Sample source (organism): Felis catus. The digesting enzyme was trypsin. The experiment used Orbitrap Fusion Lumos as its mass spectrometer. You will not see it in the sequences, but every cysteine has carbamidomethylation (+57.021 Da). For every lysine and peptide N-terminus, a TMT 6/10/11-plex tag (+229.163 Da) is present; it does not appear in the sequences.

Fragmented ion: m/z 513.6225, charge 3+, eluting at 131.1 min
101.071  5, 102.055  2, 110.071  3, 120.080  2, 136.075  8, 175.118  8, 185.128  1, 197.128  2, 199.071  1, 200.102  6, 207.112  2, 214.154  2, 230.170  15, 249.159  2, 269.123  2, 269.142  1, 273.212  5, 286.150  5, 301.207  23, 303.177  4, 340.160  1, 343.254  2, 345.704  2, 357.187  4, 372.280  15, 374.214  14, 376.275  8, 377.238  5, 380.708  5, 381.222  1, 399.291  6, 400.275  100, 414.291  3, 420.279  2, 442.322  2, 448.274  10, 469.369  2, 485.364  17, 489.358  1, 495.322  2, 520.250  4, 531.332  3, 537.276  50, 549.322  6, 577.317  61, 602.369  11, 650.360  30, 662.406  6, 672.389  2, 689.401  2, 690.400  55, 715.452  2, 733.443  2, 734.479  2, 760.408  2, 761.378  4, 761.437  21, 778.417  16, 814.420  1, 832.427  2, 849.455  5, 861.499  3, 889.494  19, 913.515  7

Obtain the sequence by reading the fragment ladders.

Converting the precursor at m/z 513.6225 (3+) to neutral mass gives 1537.846 Da.

The y-ion series, read from the C-terminus, with a start of 19.018 (water plus a proton):
y1 175.118: +156.100 = R
y2 303.177: +128.059 = Q
y3 374.214: +71.037 = A
y4 537.276: +163.062 = Y
y5 650.360: +113.084 = L/I
y6 778.417: +128.057 = Q
y7 849.455: +71.038 = A
Subtract the last y ion from the whole peptide (MH+): 689.40 = an open gap

In the b series, reading runs from the N-terminus and begins at a proton (1.007):
b1 377.238: +376.231 = F with the terminal +229.16
b2 448.274: +71.036 = A
b3 577.317: +129.043 = E
b4 690.400: +113.083 = L/I
b5 761.437: +71.037 = A
b6 889.494: +128.057 = Q

matched_peptide = FAELAQIYAQR; calculated_mass = 1537.846 Da. The mass differences alone cannot distinguish L from I.

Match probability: 99%
Annotation: 175.118 y1 +R | 303.177 y2 +Q | 374.214 y3 +A | 537.276 y4 +Y | 269.142 y4(2+) | 650.360 y5 +I | 778.417 y6 +Q | 849.455 y7 +A | 377.238 b1 +F | 448.274 b2 +A | 577.317 b3 +E | 690.400 b4 +L | 761.437 b5 +A | 889.494 b6 +Q | 286.150 y2-NH3 | 357.187 y3-NH3 | 520.250 y4-NH3 | 832.427 y7-NH3 | 672.389 b4-H2O | 420.279 a2 | 549.322 a3 | 662.406 a4 | 733.443 a5 | 861.499 a6 | 185.128 int. LA | 200.102 int. AQ | 101.071 Imm-Q | 102.055 Imm-E | 120.080 Imm-F | 136.075 Imm-Y | 230.170 intact tag